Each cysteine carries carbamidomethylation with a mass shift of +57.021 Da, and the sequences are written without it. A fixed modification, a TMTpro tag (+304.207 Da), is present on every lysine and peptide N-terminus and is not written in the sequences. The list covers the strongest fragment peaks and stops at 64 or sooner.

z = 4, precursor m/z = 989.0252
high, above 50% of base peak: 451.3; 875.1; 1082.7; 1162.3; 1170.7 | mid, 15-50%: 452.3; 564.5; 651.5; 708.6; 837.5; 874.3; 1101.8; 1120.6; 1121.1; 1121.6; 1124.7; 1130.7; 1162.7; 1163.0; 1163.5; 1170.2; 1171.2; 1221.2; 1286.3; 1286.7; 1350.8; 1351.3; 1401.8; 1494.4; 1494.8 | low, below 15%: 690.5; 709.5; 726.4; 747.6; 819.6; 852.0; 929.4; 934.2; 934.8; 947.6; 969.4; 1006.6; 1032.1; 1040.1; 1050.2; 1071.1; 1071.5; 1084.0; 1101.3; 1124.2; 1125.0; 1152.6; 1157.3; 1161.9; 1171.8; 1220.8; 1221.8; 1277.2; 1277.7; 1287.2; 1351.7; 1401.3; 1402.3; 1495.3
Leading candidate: M[Oxidation]LLADQGQSWKEEVVTMETWQEGSLK with an M+1 precursor, more likely than not, 75%; alternatively M[Oxidation]LLADQ[Deamidated]GQSWKEEVVTMETWQEGSLK, less likely, 5%
Observed mass: 3952.072 Da (M+1 peak)
Fragment matches (first sequence):
451.3	y1
564.5	y2
651.5	y3
708.6	y4
837.5	y5
1006.6	b12++
1071.1	b13++
1120.6	b14++
1170.2	b15++
1220.8	b16++
1286.3	b17++
1350.8	b18++
1401.3	b19++
1494.4	b20++
690.5	y4-H2O
819.6	y5-H2O
947.6	y6-H2O
1277.2	b17-H2O++
709.5	y4 isotope

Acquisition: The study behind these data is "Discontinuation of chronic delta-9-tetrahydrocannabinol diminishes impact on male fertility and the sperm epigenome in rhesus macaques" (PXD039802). Source species: Macaca mulatta. The digestion used trypsin. Analysis was carried out on Orbitrap Fusion. The fragment scans are low resolution (about ±0.5 m/z).